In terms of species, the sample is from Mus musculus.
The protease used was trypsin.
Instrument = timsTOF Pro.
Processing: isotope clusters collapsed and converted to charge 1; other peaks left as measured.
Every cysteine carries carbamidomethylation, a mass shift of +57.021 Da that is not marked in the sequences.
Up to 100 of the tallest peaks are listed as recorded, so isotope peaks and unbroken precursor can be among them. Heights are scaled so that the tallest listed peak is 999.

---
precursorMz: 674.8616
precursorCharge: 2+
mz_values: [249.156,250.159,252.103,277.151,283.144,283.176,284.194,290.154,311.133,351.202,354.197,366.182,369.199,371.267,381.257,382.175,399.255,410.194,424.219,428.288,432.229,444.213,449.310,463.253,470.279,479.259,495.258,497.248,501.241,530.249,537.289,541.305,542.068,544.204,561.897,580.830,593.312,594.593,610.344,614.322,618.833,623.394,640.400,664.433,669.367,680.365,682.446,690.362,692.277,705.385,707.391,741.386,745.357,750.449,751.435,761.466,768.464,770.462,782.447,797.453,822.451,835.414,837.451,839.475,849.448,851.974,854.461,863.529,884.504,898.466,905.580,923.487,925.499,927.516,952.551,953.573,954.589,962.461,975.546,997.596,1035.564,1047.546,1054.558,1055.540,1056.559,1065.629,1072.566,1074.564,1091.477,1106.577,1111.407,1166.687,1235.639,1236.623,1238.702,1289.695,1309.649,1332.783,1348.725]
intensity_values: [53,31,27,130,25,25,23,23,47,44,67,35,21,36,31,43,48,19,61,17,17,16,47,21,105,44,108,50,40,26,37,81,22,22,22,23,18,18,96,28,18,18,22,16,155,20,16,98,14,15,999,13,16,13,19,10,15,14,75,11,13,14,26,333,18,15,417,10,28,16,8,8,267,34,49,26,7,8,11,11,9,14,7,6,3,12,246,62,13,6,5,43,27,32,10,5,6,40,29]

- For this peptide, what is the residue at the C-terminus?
  R, arginine.

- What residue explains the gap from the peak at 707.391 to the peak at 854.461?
  The observed gap, 147.070, agrees with the residue mass of phenylalanine (F), 147.068.

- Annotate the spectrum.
  249.16 = a_2, 277.15 = b_2, 354.20 = y_6++, 366.18 = int FAF, 382.18 = int YFA, 424.22 = b_3, 463.25 = y_8++, 495.26 = b_4, 497.25 = y_4, 593.31 = y_5-NH3, 610.34 = y_5, 690.36 = y_6-NH3, 707.39 = y_6, 837.45 = y_7-NH3, 854.46 = y_7, 923.49 = b_8, 925.50 = y_8, 1055.54 = y_9-NH3, 1072.57 = y_9, 1235.64 = y_10

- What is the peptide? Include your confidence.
  IYFAFPLANHR (confidence 99%)

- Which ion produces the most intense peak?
  m/z 707.391 is identified as y_6, representing the last 6 residues (PLANHR), charge 1+.